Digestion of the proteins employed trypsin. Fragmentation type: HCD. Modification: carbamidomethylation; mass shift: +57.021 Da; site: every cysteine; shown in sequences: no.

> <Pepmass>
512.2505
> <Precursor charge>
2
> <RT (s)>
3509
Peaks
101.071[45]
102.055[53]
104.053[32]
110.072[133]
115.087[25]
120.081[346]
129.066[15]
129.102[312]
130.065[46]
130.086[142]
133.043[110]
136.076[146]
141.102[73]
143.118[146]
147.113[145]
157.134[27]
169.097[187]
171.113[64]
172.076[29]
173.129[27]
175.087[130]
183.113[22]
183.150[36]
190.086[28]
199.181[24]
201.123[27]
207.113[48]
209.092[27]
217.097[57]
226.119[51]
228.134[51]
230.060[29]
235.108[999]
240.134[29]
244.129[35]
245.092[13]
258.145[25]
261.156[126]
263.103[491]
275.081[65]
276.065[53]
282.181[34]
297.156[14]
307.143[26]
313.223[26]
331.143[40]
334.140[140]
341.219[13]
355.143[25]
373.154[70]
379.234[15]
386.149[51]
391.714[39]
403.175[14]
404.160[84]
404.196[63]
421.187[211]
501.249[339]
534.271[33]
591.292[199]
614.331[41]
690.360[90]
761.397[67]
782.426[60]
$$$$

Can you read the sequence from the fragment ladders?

Precursor (2+) at m/z 512.2505: neutral mass 1022.486 Da.

y series (read from the C-terminus; start 19.018, water plus a proton):
y1 147.113: +128.095 = K
y2 261.156: +114.043 = N
y3 421.187: +160.031 = C(+57.02)
y4 534.271: +113.084 = L/I
y5 591.292: +57.021 = G
y6 690.360: +99.068 = V
y7 761.397: +71.037 = A
Remaining mass between the last y ion and MH+: 262.10 = possibly D + F, or M + M (order not shown)

b ions read from the N-terminal end; the starting point is a proton (1.007):
b2 263.103: +262.096 = possibly D + F, or M + M (order not shown)
b3 334.140: +71.037 = A

That gives (262.096 Da)AVGLCNK; these steps do not settle the rest. Leu and Ile weigh the same, so both are written L.

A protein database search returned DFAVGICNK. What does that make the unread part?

262.096 = DF (calculated 262.095)
The peptide's calculated mass is 1022.486 Da.

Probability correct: 0.99
Fragment matches: y1 147.113, y2 261.156, y3 421.187, y4 534.271, y5 591.292, y6 690.360, y7 761.397, b2 263.103, b3 334.140, y1-H2O 129.102, y1-NH3 130.086, y2-NH3 244.129, y3-H2O 403.175, y3-NH3 404.160, b2-H2O 245.092, a2 235.108, int. AV-CO 143.118, int. AV 171.113, int. AVG 228.134, int. CN 275.081, int. GIC 331.143, int. AVGI 341.219, imm F 120.081, imm C(cam) 133.043
Looks chimeric with: GAIPALPPCK (2+, m/z 512.29): b2 129.066, y2 307.143, y3 404.196, y4 501.249, y5 614.331, y7 782.426